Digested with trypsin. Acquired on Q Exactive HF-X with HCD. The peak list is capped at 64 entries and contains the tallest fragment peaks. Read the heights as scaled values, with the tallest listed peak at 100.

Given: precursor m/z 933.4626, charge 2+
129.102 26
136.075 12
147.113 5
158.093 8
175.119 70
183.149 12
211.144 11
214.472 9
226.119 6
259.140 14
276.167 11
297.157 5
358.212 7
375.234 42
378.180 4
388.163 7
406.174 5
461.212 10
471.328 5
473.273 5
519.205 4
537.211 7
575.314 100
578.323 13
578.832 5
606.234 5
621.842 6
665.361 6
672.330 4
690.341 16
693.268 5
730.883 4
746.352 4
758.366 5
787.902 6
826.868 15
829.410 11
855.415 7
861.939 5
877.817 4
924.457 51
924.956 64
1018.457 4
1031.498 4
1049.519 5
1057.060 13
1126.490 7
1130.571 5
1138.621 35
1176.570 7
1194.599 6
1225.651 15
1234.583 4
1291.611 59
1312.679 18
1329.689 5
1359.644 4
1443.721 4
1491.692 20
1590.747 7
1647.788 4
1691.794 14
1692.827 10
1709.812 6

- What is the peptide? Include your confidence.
  1. SGFGGMSSPVIRDAEVTR, 0.99

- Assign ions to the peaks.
  y1-NH3+ 158.093 | y1+ 175.119 | y2-NH3+ 259.140 | y2+ 276.167 | y3-NH3+ 358.212 | y3+ 375.234 | a5+ 378.180 | b5-H2O+ 388.163 | b5+ 406.174 | b6-H2O+ 519.205 | b6+ 537.211 | y5+ 575.314 | y10++ 578.323 | b7-H2O+ 606.234 | y11++ 621.842 | y12++ 665.361 | y6-H2O+ 672.330 | y6+ 690.341 | b8-H2O+ 693.268 | y13++ 730.883 | b15++ 746.352 | y15++ 787.902 | y7-NH3+ 829.410 | p-H2O++ 924.457 | p-NH3++ 924.956 | y10-NH3+ 1138.621 | b12+ 1176.570 | y11-NH3+ 1225.651 | b13+ 1291.611 | y12-NH3+ 1312.679 | y13-NH3+ 1443.721 | b15+ 1491.692 | b16+ 1590.747 | b17+ 1691.794

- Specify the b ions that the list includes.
  b5, b6, b12, b13, b15, b16 and b17.

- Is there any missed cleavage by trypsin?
  1 altogether: after R12.

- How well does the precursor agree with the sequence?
  The theoretical value, m/z 933.4623, yields a relative error of +0.3 ppm.

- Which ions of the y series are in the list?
  y1, y2, y3, y5, y6, y10, y11, y12, y13 and y15.